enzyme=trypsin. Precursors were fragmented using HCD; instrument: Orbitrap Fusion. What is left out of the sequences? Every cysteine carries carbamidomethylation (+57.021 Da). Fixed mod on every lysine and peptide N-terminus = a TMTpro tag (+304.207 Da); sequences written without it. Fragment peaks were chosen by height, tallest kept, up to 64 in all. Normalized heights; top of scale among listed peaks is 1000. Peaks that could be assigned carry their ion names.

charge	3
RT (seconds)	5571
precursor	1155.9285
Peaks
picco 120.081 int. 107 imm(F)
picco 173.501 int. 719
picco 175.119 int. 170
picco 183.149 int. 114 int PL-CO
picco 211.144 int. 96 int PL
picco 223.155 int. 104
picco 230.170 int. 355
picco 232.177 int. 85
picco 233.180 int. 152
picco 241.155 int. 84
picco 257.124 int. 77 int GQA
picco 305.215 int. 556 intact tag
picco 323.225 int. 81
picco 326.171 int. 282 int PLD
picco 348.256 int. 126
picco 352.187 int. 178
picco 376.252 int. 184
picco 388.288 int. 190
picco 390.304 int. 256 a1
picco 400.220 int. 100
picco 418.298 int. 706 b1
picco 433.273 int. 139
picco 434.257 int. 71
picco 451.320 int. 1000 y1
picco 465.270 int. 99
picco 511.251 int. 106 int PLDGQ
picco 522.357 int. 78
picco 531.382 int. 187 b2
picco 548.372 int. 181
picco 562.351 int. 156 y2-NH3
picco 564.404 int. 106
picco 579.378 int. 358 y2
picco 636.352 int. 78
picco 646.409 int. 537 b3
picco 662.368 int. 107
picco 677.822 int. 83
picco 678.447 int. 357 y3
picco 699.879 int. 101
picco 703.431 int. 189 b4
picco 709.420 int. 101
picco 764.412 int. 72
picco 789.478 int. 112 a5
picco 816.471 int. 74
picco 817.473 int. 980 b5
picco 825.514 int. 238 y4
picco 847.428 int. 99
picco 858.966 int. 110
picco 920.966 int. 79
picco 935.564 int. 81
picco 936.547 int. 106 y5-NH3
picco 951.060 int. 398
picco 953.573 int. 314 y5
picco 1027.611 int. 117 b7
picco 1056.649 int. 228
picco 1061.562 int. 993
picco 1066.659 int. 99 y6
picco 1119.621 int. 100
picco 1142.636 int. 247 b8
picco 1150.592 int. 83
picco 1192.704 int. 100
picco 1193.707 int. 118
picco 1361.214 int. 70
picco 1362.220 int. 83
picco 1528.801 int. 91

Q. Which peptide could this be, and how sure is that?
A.
* LLDGNPLDGQAEVFGSDDDHIQFVQK (99%)